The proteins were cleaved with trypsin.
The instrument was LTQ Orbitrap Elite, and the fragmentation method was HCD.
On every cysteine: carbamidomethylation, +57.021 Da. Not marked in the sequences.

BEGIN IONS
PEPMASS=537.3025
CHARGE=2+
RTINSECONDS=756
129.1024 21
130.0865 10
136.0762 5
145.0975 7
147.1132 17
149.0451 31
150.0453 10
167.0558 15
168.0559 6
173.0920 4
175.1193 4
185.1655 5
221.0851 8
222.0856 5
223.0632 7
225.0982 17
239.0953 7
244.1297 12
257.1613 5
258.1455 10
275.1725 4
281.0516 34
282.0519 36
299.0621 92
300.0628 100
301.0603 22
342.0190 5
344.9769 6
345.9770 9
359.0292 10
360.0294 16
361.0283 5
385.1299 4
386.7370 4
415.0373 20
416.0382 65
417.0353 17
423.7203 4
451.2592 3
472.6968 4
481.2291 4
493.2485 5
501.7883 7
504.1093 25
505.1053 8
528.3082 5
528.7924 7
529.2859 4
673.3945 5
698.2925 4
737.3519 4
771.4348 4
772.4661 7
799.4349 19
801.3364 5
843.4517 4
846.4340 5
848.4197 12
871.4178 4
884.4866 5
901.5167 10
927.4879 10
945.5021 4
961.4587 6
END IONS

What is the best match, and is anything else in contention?
ATEVRLEQK [secure, 99%]

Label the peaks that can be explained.
- 129.1024: y(1)-H2O
- 799.4349: b(7)
- 147.1132: y(1)
- 901.5167: y(7)
- 130.0865: y(1)-NH3
- 927.4879: b(8)
- 258.1455: y(2)-NH3
- 528.7924: precursor-NH3++
- 145.0975: a(2)
- 501.7883: y(8)++
- 772.4661: y(6)
- 884.4866: y(7)-NH3
- 673.3945: y(5)
- 257.1613: y(2)-H2O
- 173.0920: b(2)
- 386.7370: y(6)++
- 771.4348: a(7)
- 275.1725: y(2)
- 451.2592: y(7)++

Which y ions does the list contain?
y1, y2, y5, y6, y7 and y8.

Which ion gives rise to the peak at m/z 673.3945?
m/z 673.3945 is identified as y(5), representing the last 5 residues (RLEQK), charge 1+.

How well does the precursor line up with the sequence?
The error is +2.6 ppm, given a calculated m/z of 537.3011.

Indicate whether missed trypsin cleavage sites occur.
The peptide has 1, after R5.